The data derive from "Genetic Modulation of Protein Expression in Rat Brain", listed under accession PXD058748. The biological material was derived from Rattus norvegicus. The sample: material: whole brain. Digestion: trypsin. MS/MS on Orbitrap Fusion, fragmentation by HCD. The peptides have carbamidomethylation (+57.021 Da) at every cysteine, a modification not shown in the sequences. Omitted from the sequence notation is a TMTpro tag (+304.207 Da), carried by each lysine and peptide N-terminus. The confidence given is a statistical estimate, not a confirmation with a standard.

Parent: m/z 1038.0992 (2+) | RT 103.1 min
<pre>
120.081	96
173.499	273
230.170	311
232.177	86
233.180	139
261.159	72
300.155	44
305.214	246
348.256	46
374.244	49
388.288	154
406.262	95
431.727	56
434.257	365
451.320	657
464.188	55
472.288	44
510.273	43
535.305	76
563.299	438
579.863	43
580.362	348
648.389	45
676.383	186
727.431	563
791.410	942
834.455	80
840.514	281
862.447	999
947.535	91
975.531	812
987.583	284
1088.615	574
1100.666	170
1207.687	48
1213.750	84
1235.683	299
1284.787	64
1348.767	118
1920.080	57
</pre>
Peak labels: immonium F = 120.08, LF internal = 261.16, LDA internal = 300.16, tag ion = 305.21, ILF internal = 374.24, a1 = 406.26, b1 = 434.26, y1 = 451.32, a2 = 535.31, b2 = 563.30, y2 = 580.36, a3 = 648.39, b3 = 676.38, y3 = 727.43, b4 = 791.41, a5 = 834.46, y4 = 840.51, b5 = 862.45, a6 = 947.54, b6 = 975.53, y5 = 987.58, b7 = 1088.62, y6 = 1100.67, a8 = 1207.69, y7 = 1213.75, b8 = 1235.68, y8 = 1284.79, b9 = 1348.77
Best match: EELDAILFIFEK [high]
Calculated mass: 2074.1847 Da
Precursor error: -0.4 ppm
Matched intensity: 86%
Observed mass: 2074.184 Da